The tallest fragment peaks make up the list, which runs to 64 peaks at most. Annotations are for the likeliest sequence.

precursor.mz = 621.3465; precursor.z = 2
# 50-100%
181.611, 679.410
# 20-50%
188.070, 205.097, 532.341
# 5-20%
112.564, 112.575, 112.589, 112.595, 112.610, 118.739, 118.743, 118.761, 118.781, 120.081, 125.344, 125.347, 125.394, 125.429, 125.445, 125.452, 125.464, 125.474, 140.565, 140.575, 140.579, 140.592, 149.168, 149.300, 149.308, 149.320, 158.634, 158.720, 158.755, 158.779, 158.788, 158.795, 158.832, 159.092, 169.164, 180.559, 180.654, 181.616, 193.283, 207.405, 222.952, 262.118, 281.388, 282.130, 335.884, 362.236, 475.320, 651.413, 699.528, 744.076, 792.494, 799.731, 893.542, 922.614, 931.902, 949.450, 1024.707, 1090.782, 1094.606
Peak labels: 205.097 y1 +W, 262.118 y2 +G, 362.236 b1 +[TMTpro]-G, 475.320 b2 +I, 532.341 b3 +G, 679.410 b4 +F, 792.494 b5 +L, 893.542 b6 +T, 651.413 a4, 120.081 imm(F), 159.092 imm(W)
Candidates:
1. [TMTpro]-GIGFLTSGW, probability 99%
PTMs: a TMTpro tag on the N-terminus | Formula: C53[13C]7H89N11[15N]2O15 | Calculated mass: 1240.6777 Da | Error: +0.6 ppm | Bond coverage: 8 of 8 | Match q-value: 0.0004 | Taxon: Homo sapiens | Precursor neutral mass: 1240.678 Da | Specificity: one end was not made by the enzyme | Residues whose order the peaks leave open: none

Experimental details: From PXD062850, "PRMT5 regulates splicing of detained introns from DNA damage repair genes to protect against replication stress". Biological source: Homo sapiens. The sample: material: Merkel cell carcinoma cells. The sample was digested using trypsin. Instrument used: Orbitrap Eclipse. Fragmentation used: HCD.